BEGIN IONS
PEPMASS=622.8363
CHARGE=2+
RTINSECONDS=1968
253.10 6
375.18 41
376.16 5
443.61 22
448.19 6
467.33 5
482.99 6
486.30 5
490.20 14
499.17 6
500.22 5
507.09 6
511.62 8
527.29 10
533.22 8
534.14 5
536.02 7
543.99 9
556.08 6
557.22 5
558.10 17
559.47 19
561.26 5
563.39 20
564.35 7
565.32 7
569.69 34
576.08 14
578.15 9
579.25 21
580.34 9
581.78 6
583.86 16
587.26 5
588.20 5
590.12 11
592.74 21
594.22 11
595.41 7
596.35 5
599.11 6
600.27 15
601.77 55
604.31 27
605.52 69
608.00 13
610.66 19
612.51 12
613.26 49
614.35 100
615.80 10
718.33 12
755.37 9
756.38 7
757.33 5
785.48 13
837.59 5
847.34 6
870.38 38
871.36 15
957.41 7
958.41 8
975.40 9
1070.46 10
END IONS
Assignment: LRQEVEDSLR
Assignment confidence: 0.99
Modified residues: none; Chemical formula: C51H89N17O19; Theoretical neutral mass: 1243.6521 Da; Precursor mass error: +4.8 ppm; Protein's organism: Acidithiobacillus caldus; Observed mass: 1243.658 Da
Ions assigned: y3 (375.18), b7 (870.38), b7 M+1 (871.36), y4 (490.20), y6 (718.33), b9 (1070.46), b4 (527.29), y8 (975.40), b6 (755.37), y8-NH3 (958.41), a4 (499.17), y7 (847.34), b2-NH3 (253.10), y3 M+1 (376.16)

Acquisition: Sample: Acidithiobacillus caldus. Sample details: strain: DSM 8584; genome: GCF_000175575.2; setting: axenic continuous culture, 38 °C; medium: Mackintosh basal salt medium with 5 mM potassium tetrathionate, pH 2.0. The protease here was trypsin. Acquired on LTQ Orbitrap Elite with CID. Low-resolution MS/MS; allow 0.5 m/z on fragment masses.